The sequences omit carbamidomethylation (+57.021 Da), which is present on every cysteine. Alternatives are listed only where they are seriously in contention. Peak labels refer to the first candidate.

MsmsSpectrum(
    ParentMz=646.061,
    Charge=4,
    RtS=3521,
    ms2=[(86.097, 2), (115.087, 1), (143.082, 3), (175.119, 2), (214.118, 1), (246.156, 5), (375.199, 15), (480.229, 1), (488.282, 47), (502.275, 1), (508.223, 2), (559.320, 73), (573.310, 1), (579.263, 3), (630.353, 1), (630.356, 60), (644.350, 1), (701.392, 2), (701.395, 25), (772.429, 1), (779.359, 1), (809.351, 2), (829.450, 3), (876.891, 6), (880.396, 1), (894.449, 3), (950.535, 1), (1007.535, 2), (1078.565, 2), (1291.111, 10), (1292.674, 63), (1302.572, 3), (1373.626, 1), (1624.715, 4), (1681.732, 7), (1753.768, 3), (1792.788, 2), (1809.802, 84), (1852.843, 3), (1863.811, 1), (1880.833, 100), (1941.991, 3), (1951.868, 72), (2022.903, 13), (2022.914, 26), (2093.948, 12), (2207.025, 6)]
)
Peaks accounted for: y1 at 175.119, y2 at 246.156, y3 at 375.199, y4 at 488.282, y5 at 559.320, y6 at 630.356, y7 at 701.395, y8 at 772.429, y9 at 829.450, b6 at 508.223, b7 at 579.263, b9 at 809.351, b10 at 880.396, b16 at 1624.715, b17 at 1681.732, b18^2+ at 876.891, b19 at 1809.802, b20 at 1880.833, b21 at 1951.868, b22 at 2022.903, b23 at 2093.948, b24 at 2207.025, b25^3+ at 779.359, b20-NH3 at 1863.811, a6 at 480.229, a20 at 1852.843, p^2+ at 1291.111, int AA-CO at 115.087, int AA at 143.082, int AAA at 214.118, imm. L/I at 86.097
Possible sequences:
- GANAGHATEANMDRLDGAGAAAAIEAR (99%)
Formula: C103H169N37O39S
Bonds covered: 15 of 26
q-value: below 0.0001

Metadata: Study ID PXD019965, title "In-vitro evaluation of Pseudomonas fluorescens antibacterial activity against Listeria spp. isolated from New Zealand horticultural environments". Sample organism: Pseudomonas fluorescens. Sample conditions: material: cells; medium: BHI broth; time: 24 h growth; extract: whole-cell lysate, tryptic digest. Cleavage enzyme: trypsin. Data acquired on TripleTOF 6600.